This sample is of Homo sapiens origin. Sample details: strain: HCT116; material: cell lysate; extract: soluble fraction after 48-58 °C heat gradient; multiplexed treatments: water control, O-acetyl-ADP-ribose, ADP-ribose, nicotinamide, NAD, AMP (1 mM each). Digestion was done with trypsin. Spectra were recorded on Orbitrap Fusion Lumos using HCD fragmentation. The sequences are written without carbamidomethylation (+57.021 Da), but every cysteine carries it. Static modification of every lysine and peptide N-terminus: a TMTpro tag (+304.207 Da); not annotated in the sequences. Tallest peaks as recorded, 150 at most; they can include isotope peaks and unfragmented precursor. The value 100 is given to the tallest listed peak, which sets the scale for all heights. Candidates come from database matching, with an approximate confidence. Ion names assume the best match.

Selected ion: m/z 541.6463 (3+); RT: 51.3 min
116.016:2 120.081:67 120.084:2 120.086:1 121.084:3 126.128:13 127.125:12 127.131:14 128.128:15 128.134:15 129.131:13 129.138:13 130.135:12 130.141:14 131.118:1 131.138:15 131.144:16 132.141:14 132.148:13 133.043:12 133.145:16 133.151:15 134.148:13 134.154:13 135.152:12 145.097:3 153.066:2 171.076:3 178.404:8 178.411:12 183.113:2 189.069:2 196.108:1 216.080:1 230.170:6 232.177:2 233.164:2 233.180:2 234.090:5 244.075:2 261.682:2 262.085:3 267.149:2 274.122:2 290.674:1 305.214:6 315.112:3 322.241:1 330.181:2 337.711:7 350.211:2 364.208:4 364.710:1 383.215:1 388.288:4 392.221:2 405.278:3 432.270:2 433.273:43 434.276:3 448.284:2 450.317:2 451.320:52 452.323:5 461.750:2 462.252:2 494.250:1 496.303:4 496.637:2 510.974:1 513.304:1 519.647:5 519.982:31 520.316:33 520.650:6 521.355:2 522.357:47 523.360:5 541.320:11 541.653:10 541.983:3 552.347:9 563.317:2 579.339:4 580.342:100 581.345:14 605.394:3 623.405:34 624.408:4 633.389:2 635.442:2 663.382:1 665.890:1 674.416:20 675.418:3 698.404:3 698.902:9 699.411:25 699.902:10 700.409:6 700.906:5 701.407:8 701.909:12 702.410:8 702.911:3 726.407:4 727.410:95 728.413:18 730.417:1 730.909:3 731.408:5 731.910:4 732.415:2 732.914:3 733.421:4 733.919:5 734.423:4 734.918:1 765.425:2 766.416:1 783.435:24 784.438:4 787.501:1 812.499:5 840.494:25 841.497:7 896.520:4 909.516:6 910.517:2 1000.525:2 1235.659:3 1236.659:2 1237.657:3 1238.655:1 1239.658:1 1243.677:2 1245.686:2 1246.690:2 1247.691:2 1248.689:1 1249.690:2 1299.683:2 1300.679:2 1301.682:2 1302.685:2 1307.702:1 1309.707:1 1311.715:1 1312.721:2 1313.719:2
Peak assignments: 451.32: y1 +K; 522.36: y2 +A; 261.68: y2^2+; 623.41: y3 +T; 783.44: y4 +C; 392.22: y4^2+; 896.52: y5 +I; 433.27: b1 +Q; 580.34: b2 +F; 727.41: b3 +F; 840.49: b4 +I; 1000.53: b5 +C; 605.39: y3-H2O; 765.43: y4-H2O; 766.42: y4-NH3; 383.22: y4-H2O^2+; 563.32: b2-NH3; 405.28: a1; 552.35: a2; 699.41: a3; 812.50: a4; 234.09: int CT-CO; 244.08: int CT-H2O; 262.09: int CT; 274.12: int IC; 120.08: imm F; 133.04: imm C(cam); 305.21: cleaved tag; 126.13: reporter; 127.13: reporter; 127.13: reporter; 128.13: reporter; 128.13: reporter; 129.13: reporter; 129.14: reporter; 130.14: reporter; 130.14: reporter; 131.14: reporter; 131.14: reporter; 132.14: reporter; 132.15: reporter; 133.15: reporter; 133.15: reporter; 134.15: reporter; 134.15: reporter; 135.15: reporter; 121.08: imm F isotope; 434.28: b1 isotope; 452.32: y1 isotope; 523.36: y2 isotope; 581.35: b2 isotope; 624.41: y3 isotope; 700.41: a3 isotope; 728.41: b3 isotope; 784.44: y4 isotope; 841.50: b4 isotope
Top candidate: QFFICTAK
Conf.: 99%
Chemical formula: C63[13C]14H121N13[15N]4O18S
Calculated monoisotopic mass: 1621.9147 Da
Mass error: +1.4 ppm
Bond coverage: 7 of 7